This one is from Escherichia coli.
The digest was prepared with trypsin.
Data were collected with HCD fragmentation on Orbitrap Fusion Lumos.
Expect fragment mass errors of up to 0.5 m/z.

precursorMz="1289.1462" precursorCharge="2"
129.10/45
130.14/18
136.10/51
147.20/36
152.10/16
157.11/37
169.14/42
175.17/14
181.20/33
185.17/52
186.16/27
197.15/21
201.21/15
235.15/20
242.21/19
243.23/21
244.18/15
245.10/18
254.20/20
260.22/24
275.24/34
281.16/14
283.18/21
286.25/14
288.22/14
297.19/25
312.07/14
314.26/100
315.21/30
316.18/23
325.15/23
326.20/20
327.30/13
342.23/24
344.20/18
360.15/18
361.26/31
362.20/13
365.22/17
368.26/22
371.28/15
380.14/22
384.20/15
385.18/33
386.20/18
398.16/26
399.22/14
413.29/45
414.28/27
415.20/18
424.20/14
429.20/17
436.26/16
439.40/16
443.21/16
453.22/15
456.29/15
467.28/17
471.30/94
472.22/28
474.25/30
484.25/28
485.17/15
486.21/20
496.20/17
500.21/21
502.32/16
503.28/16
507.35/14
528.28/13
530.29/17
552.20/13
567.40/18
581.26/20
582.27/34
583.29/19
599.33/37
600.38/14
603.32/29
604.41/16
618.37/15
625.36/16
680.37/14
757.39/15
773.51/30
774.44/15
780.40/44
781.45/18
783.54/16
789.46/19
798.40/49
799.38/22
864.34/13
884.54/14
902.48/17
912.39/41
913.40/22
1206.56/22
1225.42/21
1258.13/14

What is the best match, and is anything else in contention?
ALEVADKANPDM(ox)SAM(ox)VEGIELTLK (very high)

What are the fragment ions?
y1-H2O (129.10), y1 (147.20), a2 (157.11), b2 (185.17), y2-H2O (242.21), y2-NH3 (243.23), y2 (260.22), a3 (286.25), b3 (314.26), y3-NH3 (344.20), y3 (361.26), b4 (413.29), a5 (456.29), y4 (474.25), b5 (484.25), b6-H2O (581.26), b6 (599.33), b6 isotope (600.38), y5 (603.32), y7 (773.51), y7 isotope (774.44), b8-H2O (780.40), b8 (798.40), b8 isotope (799.38), a9 or y8-H2O (884.54), y8 (902.48), b9 (912.39), b9 isotope (913.40)

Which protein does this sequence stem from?
Protein GrpE (grpE, Q7ABI1), residues 105 to 128.

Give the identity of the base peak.
m/z 314.26: b3, the first 3 residues (ALE), charge 1+.